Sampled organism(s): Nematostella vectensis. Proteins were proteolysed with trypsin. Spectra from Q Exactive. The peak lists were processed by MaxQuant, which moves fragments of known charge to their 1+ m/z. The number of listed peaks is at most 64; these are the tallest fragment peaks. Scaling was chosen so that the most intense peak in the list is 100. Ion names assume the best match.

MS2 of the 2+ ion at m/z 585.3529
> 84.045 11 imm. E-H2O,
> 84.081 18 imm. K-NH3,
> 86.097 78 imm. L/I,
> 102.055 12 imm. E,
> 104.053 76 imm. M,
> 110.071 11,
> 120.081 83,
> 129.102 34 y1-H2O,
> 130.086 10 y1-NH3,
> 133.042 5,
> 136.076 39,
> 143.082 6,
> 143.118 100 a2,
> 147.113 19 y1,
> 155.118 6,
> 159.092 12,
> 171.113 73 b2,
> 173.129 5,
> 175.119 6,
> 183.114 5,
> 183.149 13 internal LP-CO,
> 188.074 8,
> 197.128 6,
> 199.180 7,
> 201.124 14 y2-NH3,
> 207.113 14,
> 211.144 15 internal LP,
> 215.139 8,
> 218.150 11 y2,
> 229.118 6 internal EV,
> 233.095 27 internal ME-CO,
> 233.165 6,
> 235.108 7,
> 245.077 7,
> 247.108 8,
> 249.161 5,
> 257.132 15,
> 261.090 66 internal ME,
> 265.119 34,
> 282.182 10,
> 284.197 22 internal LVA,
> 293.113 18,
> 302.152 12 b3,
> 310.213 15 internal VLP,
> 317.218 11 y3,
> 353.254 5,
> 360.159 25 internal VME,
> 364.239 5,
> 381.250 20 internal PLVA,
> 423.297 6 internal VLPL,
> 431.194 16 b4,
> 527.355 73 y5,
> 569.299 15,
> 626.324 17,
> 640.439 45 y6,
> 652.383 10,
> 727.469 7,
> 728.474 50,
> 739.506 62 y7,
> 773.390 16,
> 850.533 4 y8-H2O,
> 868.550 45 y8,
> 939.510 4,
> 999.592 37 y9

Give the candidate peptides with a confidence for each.
AVMEVLPLVAK
ID confidence: 99%
Alternative assignments: -

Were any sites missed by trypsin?
None present.